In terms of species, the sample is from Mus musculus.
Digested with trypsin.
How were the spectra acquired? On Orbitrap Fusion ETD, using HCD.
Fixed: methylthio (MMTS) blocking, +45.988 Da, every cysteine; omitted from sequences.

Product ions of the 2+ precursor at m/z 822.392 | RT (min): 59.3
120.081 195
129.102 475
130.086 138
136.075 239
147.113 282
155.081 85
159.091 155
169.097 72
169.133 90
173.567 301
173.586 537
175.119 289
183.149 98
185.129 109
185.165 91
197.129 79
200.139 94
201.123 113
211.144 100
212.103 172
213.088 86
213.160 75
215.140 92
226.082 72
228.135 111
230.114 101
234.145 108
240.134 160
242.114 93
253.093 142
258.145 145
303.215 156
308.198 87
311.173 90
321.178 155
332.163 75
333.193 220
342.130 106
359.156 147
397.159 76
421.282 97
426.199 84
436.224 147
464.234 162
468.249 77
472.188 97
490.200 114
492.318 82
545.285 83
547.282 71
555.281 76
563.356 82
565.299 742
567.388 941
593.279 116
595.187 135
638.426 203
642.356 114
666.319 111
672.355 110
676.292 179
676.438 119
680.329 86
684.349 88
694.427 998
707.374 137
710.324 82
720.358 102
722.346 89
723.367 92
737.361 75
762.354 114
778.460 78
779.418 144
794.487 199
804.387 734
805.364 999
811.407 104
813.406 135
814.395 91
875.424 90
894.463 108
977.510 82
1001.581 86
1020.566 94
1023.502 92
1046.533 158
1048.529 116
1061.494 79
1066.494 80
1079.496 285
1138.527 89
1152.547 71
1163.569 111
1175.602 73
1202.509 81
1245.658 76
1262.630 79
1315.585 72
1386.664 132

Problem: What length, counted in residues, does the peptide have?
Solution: Residues: 14.

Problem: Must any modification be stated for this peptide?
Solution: No reportable modification.

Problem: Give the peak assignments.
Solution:
y5: 565.30
y1-H2O: 129.10
b9: 1079.50
y1: 147.11
immonium F: 120.08
b2-H2O: 240.13
y3: 321.18
b2: 258.15
y1-NH3: 130.09
y12: 1386.66
y2: 234.15
y8: 894.46
y9: 1023.50
y6: 680.33
b7 2+: 426.20
b9-H2O: 1061.49
y4: 468.25
y5-H2O: 547.28
y10: 1152.55

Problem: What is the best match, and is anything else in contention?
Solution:
  KESFEETLDPFSSK - 0.99

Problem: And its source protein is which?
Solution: Coagulation factor XIII A chain (F13a1, Q8BH61), residues 571 to 584.

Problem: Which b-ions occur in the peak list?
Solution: b2, b7 and b9.

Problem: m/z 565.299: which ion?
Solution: The signal at m/z 565.299 corresponds to y5, namely the last 5 residues (PFSSK), charge 1+.